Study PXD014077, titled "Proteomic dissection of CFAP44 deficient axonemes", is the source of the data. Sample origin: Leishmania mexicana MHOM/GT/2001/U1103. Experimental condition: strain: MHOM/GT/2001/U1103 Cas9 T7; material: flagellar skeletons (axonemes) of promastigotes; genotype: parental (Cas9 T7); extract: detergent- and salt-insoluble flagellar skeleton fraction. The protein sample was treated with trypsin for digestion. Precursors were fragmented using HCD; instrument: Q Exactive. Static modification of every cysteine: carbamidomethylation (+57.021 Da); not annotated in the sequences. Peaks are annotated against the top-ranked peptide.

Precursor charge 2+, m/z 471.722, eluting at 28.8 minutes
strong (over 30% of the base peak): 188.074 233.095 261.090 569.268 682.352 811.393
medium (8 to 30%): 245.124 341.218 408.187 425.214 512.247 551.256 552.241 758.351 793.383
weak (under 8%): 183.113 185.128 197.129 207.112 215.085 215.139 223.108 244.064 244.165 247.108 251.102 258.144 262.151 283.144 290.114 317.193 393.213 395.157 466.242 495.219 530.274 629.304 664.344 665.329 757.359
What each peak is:
- y2 +SR, 262.151
- y3 +Y, 425.214
- y4 +S, 512.247
- y5 +G, 569.268
- y6 +I, 682.352
- y7 +E, 811.393
- b2 +ME, 261.090
- y2-NH3, 245.124
- y3-NH3, 408.187
- y4-NH3, 495.219
- y5-H2O, 551.256
- y5-NH3, 552.241
- y6-H2O, 664.344
- y6-NH3, 665.329
- y7-H2O, 793.383
- a2, 233.095
- int. SY-CO, 223.108
- int. SY, 251.102
- int. IGS, 258.144
- int. GSYS, 395.157
Proposed sequence: MEIGSYSR
Confidence: 99%
Runners-up: none close
Explained intensity: 76% | Bonds covered: 6 of 7 | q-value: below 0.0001 | From protein: Uncharacterized protein (LMXM_13_0850, E9APA9) | Position in protein: 377-384 | Protein's organism: Leishmania mexicana | Neutral mass: 941.429 Da | Order not fixed by the main ion series: S7-R8